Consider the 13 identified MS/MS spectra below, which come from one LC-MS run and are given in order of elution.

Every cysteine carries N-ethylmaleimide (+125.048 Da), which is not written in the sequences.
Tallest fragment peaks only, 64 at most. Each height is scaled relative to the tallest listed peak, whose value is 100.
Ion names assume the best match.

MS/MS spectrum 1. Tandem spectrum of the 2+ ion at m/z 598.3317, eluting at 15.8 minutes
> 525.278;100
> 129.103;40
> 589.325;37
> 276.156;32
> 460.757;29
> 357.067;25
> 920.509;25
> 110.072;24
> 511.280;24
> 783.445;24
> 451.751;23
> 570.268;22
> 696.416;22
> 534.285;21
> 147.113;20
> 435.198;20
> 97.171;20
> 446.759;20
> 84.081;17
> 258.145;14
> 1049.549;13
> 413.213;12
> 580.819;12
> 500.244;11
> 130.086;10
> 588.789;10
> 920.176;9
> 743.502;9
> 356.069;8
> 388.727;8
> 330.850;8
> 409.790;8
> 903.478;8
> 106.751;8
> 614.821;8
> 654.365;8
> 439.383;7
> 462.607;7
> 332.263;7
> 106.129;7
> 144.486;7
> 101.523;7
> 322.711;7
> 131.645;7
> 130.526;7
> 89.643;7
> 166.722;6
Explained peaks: b9^2+ 525.278 | y1-18 129.103 | prec-18^2+ 589.325 | y2 276.156 | b8^2+ 460.757 | b8 920.509 | imm(H) 110.072 | y9-18^2+ 511.280 | b7 783.445 | b8-18^2+ 451.751 | b6 696.416 | y1 147.113 | imm(K-17) 84.081 | y2-18 258.145 | b9 1049.549 | y3 413.213 | y4 500.244 | y1-17 130.086 | b8-17 903.478
Peptide matches: {"RQQLAVSHEK": "90%"}

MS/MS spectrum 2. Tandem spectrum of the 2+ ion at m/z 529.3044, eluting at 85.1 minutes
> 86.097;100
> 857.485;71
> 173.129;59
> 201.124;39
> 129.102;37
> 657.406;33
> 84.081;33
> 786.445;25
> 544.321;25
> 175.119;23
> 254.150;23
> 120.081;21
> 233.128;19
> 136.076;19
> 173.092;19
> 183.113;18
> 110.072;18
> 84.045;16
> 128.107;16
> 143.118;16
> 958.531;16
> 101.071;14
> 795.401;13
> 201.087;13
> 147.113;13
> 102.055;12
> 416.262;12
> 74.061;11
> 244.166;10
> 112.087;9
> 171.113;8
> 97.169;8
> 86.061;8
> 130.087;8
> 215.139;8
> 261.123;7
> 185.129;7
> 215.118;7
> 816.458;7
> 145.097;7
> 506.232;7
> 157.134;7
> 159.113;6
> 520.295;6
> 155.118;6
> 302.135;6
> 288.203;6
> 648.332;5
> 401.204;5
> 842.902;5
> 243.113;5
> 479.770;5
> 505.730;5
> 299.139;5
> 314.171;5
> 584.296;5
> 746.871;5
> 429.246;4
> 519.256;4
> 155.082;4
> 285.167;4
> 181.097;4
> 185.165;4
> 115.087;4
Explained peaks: imm(L/I) 86.097 | y7 857.485 | a2 173.129 | b2 201.124 | y5 657.406 | y6 786.445 | y4 544.321 | y1 175.119 | b3-18 254.150 | internal TA 173.092 | b2-18 183.113 | imm(E-18) 84.045 | y8 958.531 | imm(Q) 101.071 | internal AE 201.087 | imm(E) 102.055 | y3 416.262 | imm(T) 74.061 | a3 244.166 | imm(R-17) 112.087 | internal TA-28 145.097 | prec-18^2+ 520.295 | internal TAE 302.135 | y2 288.203 | b4 401.204 | y8^2+ 479.770 | internal AEL 314.171 | y7^2+ 429.246 | internal TA-18 155.082
Peptide matches: {"VTAELQQLR": "99%"}

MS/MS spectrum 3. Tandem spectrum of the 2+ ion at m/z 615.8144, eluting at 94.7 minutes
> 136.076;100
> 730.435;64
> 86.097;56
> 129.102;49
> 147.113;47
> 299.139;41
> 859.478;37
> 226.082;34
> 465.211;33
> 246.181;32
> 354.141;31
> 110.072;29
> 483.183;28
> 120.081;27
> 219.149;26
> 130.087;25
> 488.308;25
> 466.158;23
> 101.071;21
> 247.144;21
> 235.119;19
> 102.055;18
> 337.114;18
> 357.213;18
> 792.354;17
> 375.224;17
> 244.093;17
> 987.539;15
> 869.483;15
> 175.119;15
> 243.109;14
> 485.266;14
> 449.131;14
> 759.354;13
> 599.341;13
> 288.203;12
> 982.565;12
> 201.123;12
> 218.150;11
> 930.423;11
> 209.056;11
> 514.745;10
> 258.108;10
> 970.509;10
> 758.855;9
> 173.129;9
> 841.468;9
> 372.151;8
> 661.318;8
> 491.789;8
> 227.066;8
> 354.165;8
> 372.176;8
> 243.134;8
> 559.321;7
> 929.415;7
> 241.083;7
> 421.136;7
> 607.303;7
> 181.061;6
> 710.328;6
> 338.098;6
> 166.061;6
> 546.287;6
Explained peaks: y6 730.435 | imm(L/I) 86.097 | y1-18 129.102 | y1 147.113 | y7 859.478 | b2-18 226.082 | y2 246.181 | b3-18 354.141 | b4-18 483.183 | y1-17 130.087 | y4 488.308 | imm(Q) 101.071 | a1 102.055 | y3-18 357.213 | y3 375.224 | b2 244.093 | y8 987.539 | internal NQ 243.109 | y8-18^2+ 485.266 | y5-18 599.341 | internal QE 258.108 | y8-17 970.509 | y7-18 841.468 | b3 372.151 | b2-17 227.066 | internal EIE-18 354.165 | internal EIE 372.176 | internal EI 243.134 | prec-17^2+ 607.303
Peptide matches: {"ENQEIELEVK": "99%"}

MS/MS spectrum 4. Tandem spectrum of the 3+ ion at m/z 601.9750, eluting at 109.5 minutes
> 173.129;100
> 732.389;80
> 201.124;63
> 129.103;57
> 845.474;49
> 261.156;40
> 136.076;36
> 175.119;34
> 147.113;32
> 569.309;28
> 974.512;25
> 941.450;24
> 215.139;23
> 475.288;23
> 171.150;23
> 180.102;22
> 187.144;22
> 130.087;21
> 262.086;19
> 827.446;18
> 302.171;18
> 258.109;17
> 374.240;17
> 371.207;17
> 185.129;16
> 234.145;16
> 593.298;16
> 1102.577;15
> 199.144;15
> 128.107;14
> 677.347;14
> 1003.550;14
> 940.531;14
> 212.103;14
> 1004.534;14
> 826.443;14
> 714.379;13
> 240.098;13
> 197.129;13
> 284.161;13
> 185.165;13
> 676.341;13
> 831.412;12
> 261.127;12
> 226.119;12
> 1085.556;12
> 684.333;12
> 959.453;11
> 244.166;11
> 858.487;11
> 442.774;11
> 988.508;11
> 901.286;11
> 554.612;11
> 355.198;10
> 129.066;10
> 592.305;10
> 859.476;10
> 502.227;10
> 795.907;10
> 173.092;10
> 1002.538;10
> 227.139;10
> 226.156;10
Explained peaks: a2 173.129 | y6 732.389 | b2 201.124 | y1-18 129.103 | y7 845.474 | y2 261.156 | y1 147.113 | y8 974.512 | internal LT 215.139 | y4 475.288 | internal LT-28 187.144 | y1-17 130.087 | b3 302.171 | internal QE 258.109 | y3 374.240 | y9 1102.577 | y6-18 714.379 | internal QE-18 240.098 | internal LT-18 197.129 | b3-18 284.161 | y9-17 1085.556 | b8-18 684.333 | b10 959.453 | b4-18 355.198 | internal AG 129.066 | internal TA 173.092
Peptide matches: {"SLTAGSGQQEIEQTINK": "99%"}

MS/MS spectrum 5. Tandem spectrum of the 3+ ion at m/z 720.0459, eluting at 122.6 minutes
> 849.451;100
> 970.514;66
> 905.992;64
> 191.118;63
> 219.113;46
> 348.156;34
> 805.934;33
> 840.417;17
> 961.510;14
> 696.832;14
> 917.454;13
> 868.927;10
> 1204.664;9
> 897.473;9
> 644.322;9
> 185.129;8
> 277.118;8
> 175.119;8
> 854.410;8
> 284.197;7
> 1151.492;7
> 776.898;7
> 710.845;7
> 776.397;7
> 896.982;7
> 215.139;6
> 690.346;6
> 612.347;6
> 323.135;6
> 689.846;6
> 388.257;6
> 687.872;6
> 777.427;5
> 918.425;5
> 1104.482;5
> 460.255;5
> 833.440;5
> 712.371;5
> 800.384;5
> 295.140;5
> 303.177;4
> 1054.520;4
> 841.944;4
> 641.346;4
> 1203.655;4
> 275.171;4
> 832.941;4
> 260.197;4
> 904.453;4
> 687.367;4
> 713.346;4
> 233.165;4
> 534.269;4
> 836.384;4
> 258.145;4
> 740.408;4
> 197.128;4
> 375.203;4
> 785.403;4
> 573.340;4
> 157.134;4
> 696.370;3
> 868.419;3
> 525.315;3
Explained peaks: y15^2+ 849.451 | y17^2+ 970.514 | y16^2+ 905.992 | a2 191.118 | b2 219.113 | b3 348.156 | y14^2+ 805.934 | b9 961.510 | y16-17^2+ 897.473 | b12-18^2+ 644.322 | internal FE 277.118 | y16-18^2+ 896.982 | internal TL 215.139 | y5 612.347 | y3 388.257 | y13^2+ 777.427 | y2 275.171 | y2-17 258.145 | y6 740.408 | internal TL-18 197.128 | y18^3+ 696.370 | y4 525.315
Peptide matches: {"AFEISGSLRNETLQSHLQK": "99%"}

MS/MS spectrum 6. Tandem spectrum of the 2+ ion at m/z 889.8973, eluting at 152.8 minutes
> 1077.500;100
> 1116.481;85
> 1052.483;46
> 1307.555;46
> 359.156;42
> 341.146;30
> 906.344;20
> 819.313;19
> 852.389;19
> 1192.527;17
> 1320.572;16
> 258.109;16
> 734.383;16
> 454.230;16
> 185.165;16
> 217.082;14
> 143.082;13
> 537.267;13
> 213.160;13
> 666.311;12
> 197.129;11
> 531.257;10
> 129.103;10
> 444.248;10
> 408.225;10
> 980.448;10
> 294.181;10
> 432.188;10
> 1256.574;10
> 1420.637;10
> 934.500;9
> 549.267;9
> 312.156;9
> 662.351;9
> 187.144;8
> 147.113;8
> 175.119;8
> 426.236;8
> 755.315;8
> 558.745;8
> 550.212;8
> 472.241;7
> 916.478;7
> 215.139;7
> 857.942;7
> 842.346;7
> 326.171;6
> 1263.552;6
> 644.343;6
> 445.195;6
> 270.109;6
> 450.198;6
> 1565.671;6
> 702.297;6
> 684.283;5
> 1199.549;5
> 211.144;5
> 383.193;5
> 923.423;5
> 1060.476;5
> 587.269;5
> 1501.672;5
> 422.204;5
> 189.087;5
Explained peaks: y9 1077.500 | y11 1307.555 | b4 359.156 | b4-18 341.146 | y6 852.389 | y10 1192.527 | b3 258.109 | b5-18 454.230 | internal DT 217.082 | b2 143.082 | y4 537.267 | y5 666.311 | internal TI-18 197.129 | y1-18 129.103 | a5 444.248 | y3 408.225 | y8 980.448 | y2 294.181 | y12 1420.637 | internal TI-28 187.144 | y1 147.113 | b5 472.241 | internal TI 215.139 | internal DTID 445.195 | internal DPG 270.109 | b7 702.297 | b7-18 684.283 | y7 923.423 | y9-17 1060.476 | b6 587.269 | internal DT-28 189.087
Peptide matches: {"AADTIDDPGAWEENFK": "99%"}
Probably co-isolated: VISSAGFPISPGDCM(+15.99)R (2+), giving y1 175.119 | b2 213.160 | y3 550.212 | b7 662.351 | y6 819.313 | y7 906.344 | y9 1116.481 | y10 1263.552 | y11 1320.572 | y14 1565.671

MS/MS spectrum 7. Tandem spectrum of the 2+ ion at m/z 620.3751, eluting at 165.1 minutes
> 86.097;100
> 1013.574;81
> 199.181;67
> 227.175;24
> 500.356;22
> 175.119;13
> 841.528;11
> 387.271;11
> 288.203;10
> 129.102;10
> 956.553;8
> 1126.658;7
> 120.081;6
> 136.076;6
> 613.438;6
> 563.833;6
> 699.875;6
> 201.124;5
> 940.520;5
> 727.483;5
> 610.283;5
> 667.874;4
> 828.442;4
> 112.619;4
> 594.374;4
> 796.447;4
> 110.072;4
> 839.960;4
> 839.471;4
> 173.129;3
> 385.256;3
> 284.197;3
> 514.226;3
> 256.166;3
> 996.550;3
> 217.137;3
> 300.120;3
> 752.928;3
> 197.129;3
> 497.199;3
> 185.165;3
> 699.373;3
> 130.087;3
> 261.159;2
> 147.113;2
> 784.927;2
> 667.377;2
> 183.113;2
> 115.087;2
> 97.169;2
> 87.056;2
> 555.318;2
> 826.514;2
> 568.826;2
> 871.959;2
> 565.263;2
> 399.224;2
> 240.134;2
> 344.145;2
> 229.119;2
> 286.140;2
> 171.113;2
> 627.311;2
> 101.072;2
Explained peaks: imm(L/I) 86.097 | y9 1013.574 | a2 199.181 | b2 227.175 | y4 500.356 | y1 175.119 | y7 841.528 | y3 387.271 | y2 288.203 | y8 956.553 | y10 1126.658 | y5 613.438 | y10^2+ 563.833 | y6 727.483 | b6-17 610.283 | b3 284.197 | y9-17 996.550 | imm(N) 87.056 | y10-17^2+ 555.318 | b4 399.224 | internal LGD 286.140 | internal LG 171.113 | b6 627.311
Peptide matches: {"LLGDNNILVLR": "99%"}

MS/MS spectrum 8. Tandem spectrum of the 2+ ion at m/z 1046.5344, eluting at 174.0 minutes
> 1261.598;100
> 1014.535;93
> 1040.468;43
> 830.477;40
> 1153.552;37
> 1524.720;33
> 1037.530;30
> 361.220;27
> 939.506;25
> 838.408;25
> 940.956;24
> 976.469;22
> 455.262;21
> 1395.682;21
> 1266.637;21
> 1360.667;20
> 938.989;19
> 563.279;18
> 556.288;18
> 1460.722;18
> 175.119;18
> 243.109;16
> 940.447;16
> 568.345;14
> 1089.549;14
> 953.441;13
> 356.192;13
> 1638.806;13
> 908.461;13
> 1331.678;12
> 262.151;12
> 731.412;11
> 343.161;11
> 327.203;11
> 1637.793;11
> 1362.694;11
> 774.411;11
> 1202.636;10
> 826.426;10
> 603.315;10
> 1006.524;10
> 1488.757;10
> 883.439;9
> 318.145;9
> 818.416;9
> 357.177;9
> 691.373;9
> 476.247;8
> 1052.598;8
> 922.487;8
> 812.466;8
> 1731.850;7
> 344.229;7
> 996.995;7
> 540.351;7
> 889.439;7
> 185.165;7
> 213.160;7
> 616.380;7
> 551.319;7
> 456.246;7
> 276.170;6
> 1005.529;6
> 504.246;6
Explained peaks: prec-64^2+ 1014.535 | y9 1040.468 | y10 1153.552 | y13 1524.720 | prec-18^2+ 1037.530 | y3 361.220 | y7 838.408 | y9-64 976.469 | b4 455.262 | y12 1395.682 | y11 1266.637 | y5 563.279 | y13-64 1460.722 | y1 175.119 | internal NQ 243.109 | b5 568.345 | y10-64 1089.549 | y8 953.441 | internal LNQ 356.192 | y14 13C 1638.806 | y12-64 1331.678 | y2 262.151 | b3 327.203 | y14 1637.793 | y7-64 774.411 | y11-64 1202.636 | b7 826.426 | y15^2+ 883.439 | y6 691.373 | y4 476.247 | b9 1052.598 | b8-17 922.487 | b15 1731.850 | y17^2+ 996.995 | a5 540.351 | y8-64 889.439 | a2 185.165 | b2 213.160 | b5-17 551.319
Peptide matches: {"VLNQLEELLSDM(+15.99)KSDVSR": "99%"}

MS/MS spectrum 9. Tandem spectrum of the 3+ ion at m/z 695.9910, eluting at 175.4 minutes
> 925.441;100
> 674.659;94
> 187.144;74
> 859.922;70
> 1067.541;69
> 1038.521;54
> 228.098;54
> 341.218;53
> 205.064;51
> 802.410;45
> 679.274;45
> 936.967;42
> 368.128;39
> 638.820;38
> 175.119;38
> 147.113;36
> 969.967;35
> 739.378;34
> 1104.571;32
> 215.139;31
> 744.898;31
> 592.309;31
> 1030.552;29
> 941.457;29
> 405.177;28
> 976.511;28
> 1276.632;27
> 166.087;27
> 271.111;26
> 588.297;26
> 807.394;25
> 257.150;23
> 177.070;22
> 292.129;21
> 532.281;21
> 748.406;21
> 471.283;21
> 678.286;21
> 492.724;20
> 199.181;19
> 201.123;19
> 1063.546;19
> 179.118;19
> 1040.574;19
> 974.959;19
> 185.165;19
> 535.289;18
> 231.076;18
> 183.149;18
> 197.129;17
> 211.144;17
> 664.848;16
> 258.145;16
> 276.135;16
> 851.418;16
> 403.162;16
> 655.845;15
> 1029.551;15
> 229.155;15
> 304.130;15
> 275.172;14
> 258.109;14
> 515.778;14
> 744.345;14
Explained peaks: y8 925.441 | prec-64^3+ 674.659 | y15^2+ 859.922 | y9 1038.521 | b2 205.064 | y14^2+ 802.410 | b3 368.128 | y11^2+ 638.820 | y1 147.113 | y17^2+ 969.967 | y6 739.378 | y13^2+ 744.898 | y5 592.309 | y16^2+ 941.457 | y11 1276.632 | y10^2+ 588.297 | a2 177.070 | y4 535.289 | y2-17 258.145 | y15-17^2+ 851.418 | b3-64 304.130 | y2 275.172
Peptide matches: {"M(+15.99)GYDDVITHLGEFGPYQK": "99%"}

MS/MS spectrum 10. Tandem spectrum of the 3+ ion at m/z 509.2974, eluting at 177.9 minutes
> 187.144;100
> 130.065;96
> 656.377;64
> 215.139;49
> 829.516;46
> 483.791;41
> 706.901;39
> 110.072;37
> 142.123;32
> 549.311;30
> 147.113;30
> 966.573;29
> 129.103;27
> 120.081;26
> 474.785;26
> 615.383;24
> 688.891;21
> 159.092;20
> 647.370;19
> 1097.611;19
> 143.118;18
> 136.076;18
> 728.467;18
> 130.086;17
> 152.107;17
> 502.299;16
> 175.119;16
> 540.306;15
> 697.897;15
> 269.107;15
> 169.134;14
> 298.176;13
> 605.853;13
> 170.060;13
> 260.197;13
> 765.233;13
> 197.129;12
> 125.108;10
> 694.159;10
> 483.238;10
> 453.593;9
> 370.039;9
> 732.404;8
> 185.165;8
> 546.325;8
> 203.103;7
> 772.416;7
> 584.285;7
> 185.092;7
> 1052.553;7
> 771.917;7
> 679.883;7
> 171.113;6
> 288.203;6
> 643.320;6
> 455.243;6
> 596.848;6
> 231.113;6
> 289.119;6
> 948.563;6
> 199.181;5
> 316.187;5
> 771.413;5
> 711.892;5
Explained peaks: a2 187.144 | y11^2+ 656.377 | b2 215.139 | y7 829.516 | y8^2+ 483.791 | y12^2+ 706.901 | imm(H) 110.072 | y9^2+ 549.311 | y1 147.113 | y8 966.573 | y1-18 129.103 | y8-18^2+ 474.785 | y5 615.383 | y11-18^2+ 647.370 | y9 1097.611 | y6 728.467 | y1-17 130.086 | y4 502.299 | y9-18^2+ 540.306 | y12-18^2+ 697.897 | internal MH 269.107 | b3-18 298.176 | y10^2+ 605.853 | y2 260.197 | b2-18 197.129 | internal TIMH 483.238 | internal TT 203.103 | internal TT-18 185.092 | y10-18^2+ 596.848 | y8-18 948.563 | b3 316.187
Peptide matches: {"LTTIMHTILNQLK": "99%"}

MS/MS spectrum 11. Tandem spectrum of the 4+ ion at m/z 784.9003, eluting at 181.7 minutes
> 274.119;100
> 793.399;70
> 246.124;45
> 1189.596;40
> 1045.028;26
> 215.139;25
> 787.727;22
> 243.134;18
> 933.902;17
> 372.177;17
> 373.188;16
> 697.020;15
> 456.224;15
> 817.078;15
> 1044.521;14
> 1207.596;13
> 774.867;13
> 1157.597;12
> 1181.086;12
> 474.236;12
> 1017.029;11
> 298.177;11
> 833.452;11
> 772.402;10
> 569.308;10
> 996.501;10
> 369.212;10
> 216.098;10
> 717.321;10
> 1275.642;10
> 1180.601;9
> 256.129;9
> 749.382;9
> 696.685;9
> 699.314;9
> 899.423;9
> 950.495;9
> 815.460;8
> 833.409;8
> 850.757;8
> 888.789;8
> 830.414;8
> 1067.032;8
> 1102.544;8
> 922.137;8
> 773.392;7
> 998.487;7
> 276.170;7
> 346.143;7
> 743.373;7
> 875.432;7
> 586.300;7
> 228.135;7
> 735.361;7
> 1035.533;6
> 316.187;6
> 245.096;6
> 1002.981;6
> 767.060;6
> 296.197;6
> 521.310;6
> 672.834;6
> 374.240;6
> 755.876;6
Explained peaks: b2 274.119 | y21^3+ 793.399 | a2 246.124 | y21^2+ 1189.596 | internal TL 215.139 | b3 373.188 | b4-18 456.224 | y22^3+ 817.078 | y11 1207.596 | y21-64^2+ 1157.597 | y21-17^2+ 1181.086 | b4 474.236 | y18^2+ 1017.029 | internal TLT-18 298.177 | y7 833.452 | b5-18 569.308 | internal SQ 216.098 | y23^2+ 1275.642 | y21-18^2+ 1180.601 | y23^3+ 850.757 | y25^3+ 922.137 | internal FK 276.170 | internal PM(+15.99)T 346.143 | y2-18 228.135 | internal TLT 316.187 | internal PM(+15.99) 245.096 | y4 521.310 | y12^2+ 672.834 | y3 374.240
Peptide matches: {"SWVTLTAPM(+15.99)TPEHLVLHSGTEPSQFKLN": "90%"}

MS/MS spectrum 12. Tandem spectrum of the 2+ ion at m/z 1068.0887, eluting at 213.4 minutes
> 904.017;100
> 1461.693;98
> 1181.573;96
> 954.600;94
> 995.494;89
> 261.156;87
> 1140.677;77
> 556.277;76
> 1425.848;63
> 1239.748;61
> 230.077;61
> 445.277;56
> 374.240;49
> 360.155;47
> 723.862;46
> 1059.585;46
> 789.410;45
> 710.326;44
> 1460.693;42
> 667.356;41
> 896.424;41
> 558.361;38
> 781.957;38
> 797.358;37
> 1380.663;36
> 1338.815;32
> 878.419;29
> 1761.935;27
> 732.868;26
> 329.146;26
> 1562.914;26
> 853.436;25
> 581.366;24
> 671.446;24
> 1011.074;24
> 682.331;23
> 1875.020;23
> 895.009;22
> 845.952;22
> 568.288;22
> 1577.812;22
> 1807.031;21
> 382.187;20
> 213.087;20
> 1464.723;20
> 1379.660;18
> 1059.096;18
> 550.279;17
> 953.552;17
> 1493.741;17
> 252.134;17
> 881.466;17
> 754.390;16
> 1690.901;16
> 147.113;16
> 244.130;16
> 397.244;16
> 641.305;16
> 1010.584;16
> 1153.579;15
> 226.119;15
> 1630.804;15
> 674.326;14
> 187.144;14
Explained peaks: y16^2+ 904.017 | b10 1181.573 | y9 954.600 | b9 995.494 | y2 261.156 | y10 1140.677 | y13 1425.848 | y11 1239.748 | b2 230.077 | y4 445.277 | y3 374.240 | b13-18^2+ 723.862 | b14^2+ 789.410 | b6 710.326 | internal PFHSVV 667.356 | b8 896.424 | y5 558.361 | y14^2+ 781.957 | b7 797.358 | y12 1338.815 | b8-18 878.419 | b16 1761.935 | b13^2+ 732.868 | b3 329.146 | y14 1562.914 | internal PSVLLA 581.366 | y6 671.446 | a6 682.331 | b17 1875.020 | y16-18^2+ 895.009 | b15^2+ 845.952 | internal PFHSV 568.288 | b14 1577.812 | y16 1807.031 | internal PFH 382.187 | b13 1464.723 | y17^2+ 953.552 | b16^2+ 881.466 | b15 1690.901 | y1 147.113 | y2-17 244.130 | internal PSVL 397.244 | a10 1153.579 | b12-18^2+ 674.326
Peptide matches: {"DNVPFHSVVWPSVLLAINK": "99%"}

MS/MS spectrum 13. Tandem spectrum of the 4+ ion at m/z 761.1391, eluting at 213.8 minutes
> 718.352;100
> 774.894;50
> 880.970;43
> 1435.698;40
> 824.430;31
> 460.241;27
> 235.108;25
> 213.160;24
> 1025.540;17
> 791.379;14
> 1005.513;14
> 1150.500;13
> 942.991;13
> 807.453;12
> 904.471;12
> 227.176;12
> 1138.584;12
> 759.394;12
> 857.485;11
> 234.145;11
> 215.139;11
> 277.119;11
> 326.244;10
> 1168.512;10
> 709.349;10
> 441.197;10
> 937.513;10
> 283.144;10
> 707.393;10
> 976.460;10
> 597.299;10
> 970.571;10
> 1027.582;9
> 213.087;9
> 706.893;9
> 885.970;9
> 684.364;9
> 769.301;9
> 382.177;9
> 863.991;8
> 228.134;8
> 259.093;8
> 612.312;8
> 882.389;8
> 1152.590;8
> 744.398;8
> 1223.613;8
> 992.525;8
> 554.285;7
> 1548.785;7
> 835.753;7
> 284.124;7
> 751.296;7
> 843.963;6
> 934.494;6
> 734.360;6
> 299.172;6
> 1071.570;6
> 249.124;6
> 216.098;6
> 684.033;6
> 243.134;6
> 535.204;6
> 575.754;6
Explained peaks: y13^2+ 718.352 | y14^2+ 774.894 | y16^2+ 880.970 | y13 1435.698 | y15^2+ 824.430 | y4 460.241 | b2 235.108 | internal LV 213.160 | y7 791.379 | y9 1005.513 | b10-18 1150.500 | y8 904.471 | internal IL 227.176 | y2 234.145 | internal TI 215.139 | internal FE 277.119 | internal ILV 326.244 | b10 1168.512 | y13-18^2+ 709.349 | y17^2+ 937.513 | y5 597.299 | internal PD 213.087 | b6 769.301 | b3 382.177 | internal EE 259.093 | y11^2+ 612.312 | b7 882.389 | y10 1152.590 | y11 1223.613 | y14 1548.785 | internal PDA 284.124 | b6-18 751.296 | y6 734.360 | internal LGQ 299.172 | y20-18^2+ 1071.570 | internal FT 249.124 | internal EL 243.134 | internal FEEE 535.204
Peptide matches: {"SFFEEELGQTILVLPDAFTLGHHPESK": "99%"}

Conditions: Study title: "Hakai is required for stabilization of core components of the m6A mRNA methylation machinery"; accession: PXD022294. Derived from Drosophila melanogaster. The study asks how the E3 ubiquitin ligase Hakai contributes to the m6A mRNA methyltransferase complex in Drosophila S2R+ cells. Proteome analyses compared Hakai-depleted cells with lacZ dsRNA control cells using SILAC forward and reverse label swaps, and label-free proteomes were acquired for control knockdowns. Experimental condition: strain: S2R+; material: cells; genotype: control knockdown (lacZ dsRNA). Digest: trypsin. Measured on Q Exactive Plus (HCD).